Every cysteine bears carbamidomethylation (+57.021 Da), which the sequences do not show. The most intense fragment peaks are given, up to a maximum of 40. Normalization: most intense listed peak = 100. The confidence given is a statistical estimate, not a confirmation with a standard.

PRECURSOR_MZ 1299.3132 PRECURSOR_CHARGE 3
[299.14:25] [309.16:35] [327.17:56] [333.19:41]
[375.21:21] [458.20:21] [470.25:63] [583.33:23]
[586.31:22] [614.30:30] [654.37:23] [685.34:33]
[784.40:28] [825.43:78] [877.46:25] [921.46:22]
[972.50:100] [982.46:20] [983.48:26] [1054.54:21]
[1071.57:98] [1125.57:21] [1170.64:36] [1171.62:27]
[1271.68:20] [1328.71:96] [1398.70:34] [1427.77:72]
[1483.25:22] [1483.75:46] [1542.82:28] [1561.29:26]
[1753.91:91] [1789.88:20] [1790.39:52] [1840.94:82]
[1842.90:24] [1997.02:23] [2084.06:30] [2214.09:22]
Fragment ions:
333.19: y3
470.25: y4
583.33: y5
654.37: y6
825.43: y8
972.50: y9
1071.57: y10
1170.64: y11
1271.68: y12
1328.71: y13
1427.77: y14
1542.82: y15
1753.91: y17
877.46: y17^2+
1840.94: y18
1997.02: y20
2084.06: y21
1398.70: y28^2+
1483.75: y30^2+
1790.39: y36^2+
1054.54: y10-NH3
299.14: b3-H2O
983.48: b10-H2O
309.16: int(PTQ-H2O)
327.17: int(PTQ)
458.20: int(PTQM)
614.30: int(PTQMGV)
Top candidate: NTTPTQMGVAVAQ(deam)AALQESGVSPNDVGTVVFGNAIHSAR
Probability: 0.45
Other candidates: NTTPTQMGVAVAQAALQ(deam)ESGVSPNDVGTVVFGNAIHSAR [0.35]
The fragments leave the site open.
Source protein: Acetyl-CoA C-acetyltransferase (M513_10372, A0A085NEL3)

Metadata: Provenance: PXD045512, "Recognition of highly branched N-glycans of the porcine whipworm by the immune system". Sample origin: Trichuris suis. The proteins underwent trypsin digestion. Spectra were acquired on Q Exactive.